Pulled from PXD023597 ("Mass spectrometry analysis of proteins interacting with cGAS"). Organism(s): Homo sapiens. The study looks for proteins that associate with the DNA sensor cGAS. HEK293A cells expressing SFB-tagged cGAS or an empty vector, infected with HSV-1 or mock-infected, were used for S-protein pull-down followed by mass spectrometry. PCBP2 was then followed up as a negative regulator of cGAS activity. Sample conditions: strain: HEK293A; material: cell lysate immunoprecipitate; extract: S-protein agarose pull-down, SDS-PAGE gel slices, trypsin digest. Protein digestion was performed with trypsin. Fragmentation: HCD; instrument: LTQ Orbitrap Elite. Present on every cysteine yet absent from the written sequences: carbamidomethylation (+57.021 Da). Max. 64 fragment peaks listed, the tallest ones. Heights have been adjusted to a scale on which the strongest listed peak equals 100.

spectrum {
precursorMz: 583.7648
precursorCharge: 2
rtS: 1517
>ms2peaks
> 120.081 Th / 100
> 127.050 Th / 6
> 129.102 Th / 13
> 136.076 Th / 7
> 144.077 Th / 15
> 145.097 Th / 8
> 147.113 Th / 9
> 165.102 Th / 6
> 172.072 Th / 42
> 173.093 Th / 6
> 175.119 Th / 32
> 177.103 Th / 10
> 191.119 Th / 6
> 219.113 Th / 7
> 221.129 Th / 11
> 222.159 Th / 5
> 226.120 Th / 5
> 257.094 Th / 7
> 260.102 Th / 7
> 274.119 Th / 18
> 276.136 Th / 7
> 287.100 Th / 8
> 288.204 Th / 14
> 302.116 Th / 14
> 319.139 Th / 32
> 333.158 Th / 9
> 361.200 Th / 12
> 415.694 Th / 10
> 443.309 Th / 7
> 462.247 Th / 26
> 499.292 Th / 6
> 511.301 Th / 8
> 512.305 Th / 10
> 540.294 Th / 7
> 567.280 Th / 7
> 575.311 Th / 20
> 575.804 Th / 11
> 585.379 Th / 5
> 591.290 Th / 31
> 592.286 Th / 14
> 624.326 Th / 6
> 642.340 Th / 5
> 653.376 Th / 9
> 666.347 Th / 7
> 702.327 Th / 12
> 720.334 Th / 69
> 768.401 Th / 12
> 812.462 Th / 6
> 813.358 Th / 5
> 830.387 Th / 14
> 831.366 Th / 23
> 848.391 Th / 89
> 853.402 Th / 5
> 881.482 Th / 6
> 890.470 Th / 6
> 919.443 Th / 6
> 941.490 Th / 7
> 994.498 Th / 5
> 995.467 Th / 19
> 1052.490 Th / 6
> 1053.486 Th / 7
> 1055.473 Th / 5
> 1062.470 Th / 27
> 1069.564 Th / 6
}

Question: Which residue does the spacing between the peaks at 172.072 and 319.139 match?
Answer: With a residue mass of 147.068, phenylalanine (F) matches the gap of 147.067.

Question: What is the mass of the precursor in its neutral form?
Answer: The expression (m/z − 1.00728) × 2 evaluates to 1165.515 Da.

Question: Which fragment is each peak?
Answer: 120.081: immonium F; 144.077: a2; 172.072: b2; 175.119: y1; 276.136: int(FQ); 302.116: b3-NH3; 319.139: b3; 333.158: int(GFQ); 361.200: y2; 415.694: y6-H2O 2+; 462.247: y3; 591.290: y4; 702.327: y5-H2O; 720.334: y5; 830.387: y6-H2O; 831.366: y6-NH3; 848.391: y6; 995.467: y7; 1052.490: y8; 1053.486: y8 isotope

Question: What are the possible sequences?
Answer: NGFQEETWR
Match confidence: near certain

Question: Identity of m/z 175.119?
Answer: m/z 175.119 is identified as y1, representing the last residue (R), charge 1+.

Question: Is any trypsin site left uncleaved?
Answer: No, none.